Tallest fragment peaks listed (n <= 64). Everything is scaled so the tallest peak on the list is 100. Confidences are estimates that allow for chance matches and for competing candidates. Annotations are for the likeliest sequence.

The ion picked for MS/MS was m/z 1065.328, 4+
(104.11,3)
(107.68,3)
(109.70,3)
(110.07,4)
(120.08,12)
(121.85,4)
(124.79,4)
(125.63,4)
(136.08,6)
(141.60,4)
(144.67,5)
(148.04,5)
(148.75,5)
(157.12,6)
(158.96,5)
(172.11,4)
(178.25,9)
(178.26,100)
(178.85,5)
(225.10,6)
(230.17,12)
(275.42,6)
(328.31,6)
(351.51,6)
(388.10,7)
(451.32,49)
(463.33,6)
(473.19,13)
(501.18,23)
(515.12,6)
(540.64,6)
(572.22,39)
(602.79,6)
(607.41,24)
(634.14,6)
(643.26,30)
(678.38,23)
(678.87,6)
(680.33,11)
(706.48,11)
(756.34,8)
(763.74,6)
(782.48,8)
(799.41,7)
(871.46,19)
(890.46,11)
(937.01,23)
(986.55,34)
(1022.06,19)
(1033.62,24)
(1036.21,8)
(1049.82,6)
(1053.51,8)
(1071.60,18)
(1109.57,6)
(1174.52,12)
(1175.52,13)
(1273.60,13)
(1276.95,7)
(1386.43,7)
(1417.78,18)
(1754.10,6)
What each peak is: [(451.32, "y1"), (607.41, "y3"), (706.48, "y4"), (1033.62, "y7"), (1417.78, "y11"), (678.38, "b7 2+"), (937.01, "b12 2+"), (986.55, "b13 2+"), (1022.06, "b14 2+"), (1071.60, "b15 2+"), (871.46, "b11-H2O 2+"), (120.08, "F immonium"), (136.08, "Y immonium")]
Best hit: [TMTpro]-AFNNK[TMTpro]GDGPYSLVAVINSAQDAPSEAPTEVGVK[TMTpro], probability 0.90
Modified residues: a TMTpro tag on the N-terminus, a TMTpro tag on K5 and a TMTpro tag on K33 | Molecular formula: C170[13C]21H304N42[15N]6O60 | Monoisotopic mass: 4257.2739 Da | Matched intensity: 36% | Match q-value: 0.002 | Species: Mus musculus | Observed mass: 4257.283 Da | Order not shown by the fragments: A1-D7, G8-L12, I16-A22, P23-A26, P27-E29, G31-V32

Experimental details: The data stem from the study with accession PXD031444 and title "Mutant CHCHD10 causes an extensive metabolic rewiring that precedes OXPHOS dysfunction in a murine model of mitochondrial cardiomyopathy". This one is from Mus musculus. Sample details: material: heart. Proteolysis: trypsin. Data were collected with HCD fragmentation on Orbitrap Fusion Lumos.